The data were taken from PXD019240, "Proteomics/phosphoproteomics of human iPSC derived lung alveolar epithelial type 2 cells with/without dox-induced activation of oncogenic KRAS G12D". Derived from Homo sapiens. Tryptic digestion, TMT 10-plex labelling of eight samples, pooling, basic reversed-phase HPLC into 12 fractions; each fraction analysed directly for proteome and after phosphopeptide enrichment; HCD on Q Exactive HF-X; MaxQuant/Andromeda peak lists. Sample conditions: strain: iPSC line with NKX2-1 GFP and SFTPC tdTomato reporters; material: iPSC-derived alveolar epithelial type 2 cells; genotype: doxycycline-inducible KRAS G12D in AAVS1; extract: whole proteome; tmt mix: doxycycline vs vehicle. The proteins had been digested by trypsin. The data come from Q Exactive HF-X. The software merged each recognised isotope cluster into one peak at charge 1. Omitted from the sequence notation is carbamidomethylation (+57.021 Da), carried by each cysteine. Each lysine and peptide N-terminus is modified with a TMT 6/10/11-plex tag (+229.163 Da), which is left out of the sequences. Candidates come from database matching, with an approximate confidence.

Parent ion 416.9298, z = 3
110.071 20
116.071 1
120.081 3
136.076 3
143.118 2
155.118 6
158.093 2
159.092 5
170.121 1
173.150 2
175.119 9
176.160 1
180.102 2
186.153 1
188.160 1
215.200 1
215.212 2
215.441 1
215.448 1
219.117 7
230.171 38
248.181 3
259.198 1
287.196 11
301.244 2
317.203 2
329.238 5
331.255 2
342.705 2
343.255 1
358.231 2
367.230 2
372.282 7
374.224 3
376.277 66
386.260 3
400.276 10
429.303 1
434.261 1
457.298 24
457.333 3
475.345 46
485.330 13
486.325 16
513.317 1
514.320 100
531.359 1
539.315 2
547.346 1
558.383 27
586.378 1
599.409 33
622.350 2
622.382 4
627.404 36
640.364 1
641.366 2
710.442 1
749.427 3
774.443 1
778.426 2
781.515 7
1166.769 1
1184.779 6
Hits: {"GLGGIM(+15.99)VK": "high, 99%"}
Modifications: oxidation on M6 | Elemental formula: C50[13C]8H103N11[15N]2O14S | Calculated mass: 1247.7677 Da | Error: -0.1 ppm | Explained intensity: 74% | From protein: Metastasis-associated protein MTA2 (MTA2, O94776) | Location: 552-559 | Organism: Homo sapiens | Measured neutral mass: 1247.768 Da | Order taken from the database: none
Peak identities: 230.171 whole tag, 259.198 a1, 287.196 b1, 372.282 a2, 376.277 y1, 400.276 b2, 429.303 a3, 457.298 b3, 457.333 y2-H2O, 475.345 y2, 486.325 a4, 514.320 b4, 558.383 y3-CH4SO, 599.409 a5, 622.382 y3, 627.404 b5, 710.442 b6-CH4SO, 774.443 b6